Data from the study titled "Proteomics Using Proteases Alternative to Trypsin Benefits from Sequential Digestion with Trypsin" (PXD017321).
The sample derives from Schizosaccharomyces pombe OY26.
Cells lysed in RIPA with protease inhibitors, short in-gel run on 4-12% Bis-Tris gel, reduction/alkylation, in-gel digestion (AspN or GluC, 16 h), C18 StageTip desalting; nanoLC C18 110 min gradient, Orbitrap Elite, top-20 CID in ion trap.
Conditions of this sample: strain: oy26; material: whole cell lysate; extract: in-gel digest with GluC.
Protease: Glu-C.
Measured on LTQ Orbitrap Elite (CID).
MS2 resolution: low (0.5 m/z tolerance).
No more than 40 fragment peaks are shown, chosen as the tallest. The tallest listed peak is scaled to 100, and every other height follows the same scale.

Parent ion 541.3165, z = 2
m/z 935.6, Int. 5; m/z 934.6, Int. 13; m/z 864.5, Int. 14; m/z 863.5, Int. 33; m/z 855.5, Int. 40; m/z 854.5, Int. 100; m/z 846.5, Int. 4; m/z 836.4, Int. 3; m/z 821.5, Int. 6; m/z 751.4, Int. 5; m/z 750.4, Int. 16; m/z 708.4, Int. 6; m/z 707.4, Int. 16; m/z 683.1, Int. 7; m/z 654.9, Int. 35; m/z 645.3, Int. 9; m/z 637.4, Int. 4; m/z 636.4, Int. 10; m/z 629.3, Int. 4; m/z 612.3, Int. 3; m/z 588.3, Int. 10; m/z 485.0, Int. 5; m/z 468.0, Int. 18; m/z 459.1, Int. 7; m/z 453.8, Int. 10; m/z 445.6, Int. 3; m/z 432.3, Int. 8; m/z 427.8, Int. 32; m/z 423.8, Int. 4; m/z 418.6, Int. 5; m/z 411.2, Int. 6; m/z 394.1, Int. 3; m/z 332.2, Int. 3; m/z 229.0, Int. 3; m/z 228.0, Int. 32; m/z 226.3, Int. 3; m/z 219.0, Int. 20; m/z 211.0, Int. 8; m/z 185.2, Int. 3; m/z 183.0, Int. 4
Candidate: INPKSPIIAE
Match confidence: 99%
Modifications: none
Chemical formula: C49H84N12O15
Neutral mass: 1080.618 Da
Order taken from the database: P3-K4, S5-P6
Fragment ions: b2-17 at 211.0, y2 at 219.0, b2 at 228.0, y3 at 332.2, y8(2+) at 427.8, b8(2+) at 432.3, b9(2+) at 468.0, y9(2+) at 485.0, y6 at 629.3, b6 at 637.4, b7 at 750.4, b7 iso1 at 751.4, y8-18 at 836.4, b8-17 at 846.5, y8 at 854.5, y8 iso1 at 855.5, b8 at 863.5, b8 iso1 at 864.5, b9 at 934.6, b9 iso1 at 935.6